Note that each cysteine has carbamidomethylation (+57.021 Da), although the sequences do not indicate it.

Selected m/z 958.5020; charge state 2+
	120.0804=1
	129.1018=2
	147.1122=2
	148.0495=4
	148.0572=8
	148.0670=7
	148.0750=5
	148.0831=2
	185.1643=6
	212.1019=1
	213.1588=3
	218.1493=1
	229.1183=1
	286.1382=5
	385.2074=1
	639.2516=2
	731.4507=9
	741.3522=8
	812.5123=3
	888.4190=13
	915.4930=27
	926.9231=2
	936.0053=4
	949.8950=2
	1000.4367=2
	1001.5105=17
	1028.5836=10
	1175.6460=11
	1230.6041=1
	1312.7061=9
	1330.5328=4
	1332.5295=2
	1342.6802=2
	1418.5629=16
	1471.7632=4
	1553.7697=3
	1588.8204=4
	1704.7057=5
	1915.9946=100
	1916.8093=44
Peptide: VLDFEHFLPMLQT(fo)VAK
Certainty: moderate, 80%
Competing matches: none
Neutral mass: 1914.989 Da
Peak identities:
y1 147.11
y2 218.15
y8 915.49
y9 1028.58
y10 1175.65
y11 1312.71
y13 1588.82
b2 213.16
b6 741.35
b7 888.42
b8 1001.51
b11 1342.68
y1-H2O 129.10
a2 185.16
p 1915.99
imm(F) 120.08

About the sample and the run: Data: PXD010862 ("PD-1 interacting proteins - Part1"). The biological material was derived from Mus musculus. Sample details: material: CD4+ effector T cells; extract: Strep-Tactin affinity purification of PD-1 complexes. Proteolytic enzyme: trypsin. The instrument was Orbitrap Fusion Lumos. Note that fragments of known charge are reported as if singly charged.